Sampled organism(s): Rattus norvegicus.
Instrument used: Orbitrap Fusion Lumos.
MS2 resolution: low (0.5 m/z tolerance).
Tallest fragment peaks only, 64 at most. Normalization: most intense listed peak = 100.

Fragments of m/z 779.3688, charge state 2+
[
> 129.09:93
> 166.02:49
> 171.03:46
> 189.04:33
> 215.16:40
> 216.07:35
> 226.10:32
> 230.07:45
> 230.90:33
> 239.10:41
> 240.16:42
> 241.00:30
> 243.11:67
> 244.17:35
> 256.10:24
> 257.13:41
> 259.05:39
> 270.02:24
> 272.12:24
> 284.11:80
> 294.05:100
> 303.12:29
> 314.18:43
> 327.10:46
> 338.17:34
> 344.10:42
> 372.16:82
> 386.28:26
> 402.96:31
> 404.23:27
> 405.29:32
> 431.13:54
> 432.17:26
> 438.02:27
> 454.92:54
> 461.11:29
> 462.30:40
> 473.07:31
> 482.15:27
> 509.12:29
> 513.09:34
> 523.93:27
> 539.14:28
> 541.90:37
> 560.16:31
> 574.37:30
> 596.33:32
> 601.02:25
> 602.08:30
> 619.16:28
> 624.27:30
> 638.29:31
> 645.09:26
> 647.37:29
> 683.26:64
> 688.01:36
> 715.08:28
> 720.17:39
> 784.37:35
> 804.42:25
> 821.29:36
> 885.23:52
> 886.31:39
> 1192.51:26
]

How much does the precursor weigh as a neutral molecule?
It is 1556.723 Da, since (m/z − 1.00728) × 2 gives that value.

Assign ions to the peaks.
166.02 → y1+ +M[Oxidation]
294.05 → y2+ +K
509.12 → y4+ +SQ
596.33 → y5+ +S
683.26 → y6+ +S
784.37 → y7+ +T
885.23 → y8+ +T
189.04 → b2+ +ST
431.13 → b4+ +IE
560.16 → b5+ +E
171.03 → b2-H2O+
284.11 → b3-H2O+

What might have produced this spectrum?
STIEEITTSSSQKM[Oxidation]
P(correct): 99%

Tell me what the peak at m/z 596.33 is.
The peak at m/z 596.33 is y5+: the last 5 residues (SSQKM), charge 1+.

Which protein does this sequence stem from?
Alpha-internexin (Ina, P23565), residues 492 to 505.

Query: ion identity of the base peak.
At m/z 294.05: y2+, corresponding to the last 2 residues (KM), charge 1+.